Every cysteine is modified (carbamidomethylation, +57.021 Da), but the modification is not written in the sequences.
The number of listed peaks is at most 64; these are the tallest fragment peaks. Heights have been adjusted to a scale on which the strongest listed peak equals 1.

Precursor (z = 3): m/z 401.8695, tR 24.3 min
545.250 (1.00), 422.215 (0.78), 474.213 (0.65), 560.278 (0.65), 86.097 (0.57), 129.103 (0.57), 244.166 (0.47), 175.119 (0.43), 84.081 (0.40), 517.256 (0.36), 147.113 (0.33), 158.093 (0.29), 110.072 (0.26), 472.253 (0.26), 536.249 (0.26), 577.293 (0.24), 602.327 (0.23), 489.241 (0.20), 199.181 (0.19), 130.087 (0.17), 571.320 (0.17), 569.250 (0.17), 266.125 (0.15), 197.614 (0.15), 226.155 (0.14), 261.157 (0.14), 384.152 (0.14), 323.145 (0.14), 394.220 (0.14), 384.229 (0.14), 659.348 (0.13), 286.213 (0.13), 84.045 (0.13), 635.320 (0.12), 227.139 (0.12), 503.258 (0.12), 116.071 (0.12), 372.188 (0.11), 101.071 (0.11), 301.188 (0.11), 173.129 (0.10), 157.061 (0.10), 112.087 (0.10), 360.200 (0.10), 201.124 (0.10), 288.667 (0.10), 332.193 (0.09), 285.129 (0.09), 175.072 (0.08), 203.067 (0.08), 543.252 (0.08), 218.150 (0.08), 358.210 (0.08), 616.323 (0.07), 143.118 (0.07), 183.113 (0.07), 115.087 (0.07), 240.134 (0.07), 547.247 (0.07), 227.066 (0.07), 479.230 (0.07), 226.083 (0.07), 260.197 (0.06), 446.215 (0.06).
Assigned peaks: imm Q-NH3 84.045, imm K-NH3 84.081, imm Q 101.071, imm R-NH3 112.087, y1-H2O 129.103, y1-NH3 130.087, y1 147.113, y2 261.157, y3-NH3 372.188, a4 446.215, b4 474.213, y4 503.258, a5 517.256, y5-NH3 543.252, b5 545.250, y5 560.278, y6 659.348
Likeliest peptide: RMDAAVGNQNK
Match probability: 99%
Modified residues: none | Formula: C47H82N18O17S | Mass error: +3.4 ppm | Matched intensity: 40% | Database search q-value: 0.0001 | Observed mass: 1202.587 Da | Order not fixed by the main ion series: R1-A4, N8-Q9

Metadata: Taxon: Mus musculus. Experimental condition: material: whole brain lysate immunoprecipitate; treatment: control IgG IP; extract: gel plug in-gel tryptic digest. For digestion, trypsin was used. What were the spectra measured on? Q Exactive Plus.